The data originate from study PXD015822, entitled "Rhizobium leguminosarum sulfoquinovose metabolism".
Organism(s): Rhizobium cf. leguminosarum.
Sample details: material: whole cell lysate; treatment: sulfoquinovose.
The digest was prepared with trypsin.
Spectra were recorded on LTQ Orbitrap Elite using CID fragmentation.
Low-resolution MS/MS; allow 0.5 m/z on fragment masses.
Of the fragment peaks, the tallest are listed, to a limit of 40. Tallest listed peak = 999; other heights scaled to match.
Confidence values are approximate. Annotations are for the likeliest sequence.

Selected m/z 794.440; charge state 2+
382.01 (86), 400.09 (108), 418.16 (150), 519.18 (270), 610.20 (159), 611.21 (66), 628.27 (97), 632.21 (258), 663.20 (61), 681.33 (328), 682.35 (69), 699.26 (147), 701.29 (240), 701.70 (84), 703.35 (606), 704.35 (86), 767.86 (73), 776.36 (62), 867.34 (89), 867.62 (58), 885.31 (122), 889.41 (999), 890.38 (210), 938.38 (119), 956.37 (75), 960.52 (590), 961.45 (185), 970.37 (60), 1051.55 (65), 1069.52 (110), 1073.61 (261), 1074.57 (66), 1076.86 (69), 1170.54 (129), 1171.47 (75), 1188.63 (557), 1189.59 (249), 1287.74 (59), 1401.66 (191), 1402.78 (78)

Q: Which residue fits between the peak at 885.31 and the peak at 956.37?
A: With a residue mass of 71.04, alanine (A) matches the gap of 71.06.

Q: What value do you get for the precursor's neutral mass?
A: 1586.865 Da. Working: subtract the proton mass 1.00728 from the m/z, then multiply by 2.

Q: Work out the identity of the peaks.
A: 889.41 -> y8, 703.35 -> y7, 960.52 -> y9, 1188.63 -> y11, 681.33 -> b8-H2O, 519.18 -> y5, 1073.61 -> y10, 632.21 -> y6, 1189.59 -> y11 isotope, 701.29 -> y14++, 890.38 -> y8 isotope, 1401.66 -> y14, 961.45 -> y9 isotope, 610.20 -> b7-H2O, 418.16 -> y4, 699.26 -> b8, 1170.54 -> b12, 885.31 -> b9, 938.38 -> b10-H2O, 1069.52 -> b11, 400.09 -> b5, 628.27 -> b7, 867.34 -> b9-H2O, 382.01 -> b5-H2O, 704.35 -> y7 isotope, 1402.78 -> y14 isotope, 956.37 -> b10, 682.35 -> b8-H2O isotope, 1074.57 -> y10 isotope, 1051.55 -> b11-H2O, 1287.74 -> y12

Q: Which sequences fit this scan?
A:
#1 SVGGVDLAWAITSLAK (confident)

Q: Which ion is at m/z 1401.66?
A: The m/z 1401.66 peak is y14, meaning the last 14 residues (GGVDLAWAITSLAK), charge 1+.

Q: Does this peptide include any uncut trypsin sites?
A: No site was missed.

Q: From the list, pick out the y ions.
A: y4, y5, y6, y7, y8, y9, y10, y11, y12 and y14.

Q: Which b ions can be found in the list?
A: b5, b7, b8, b9, b10, b11 and b12.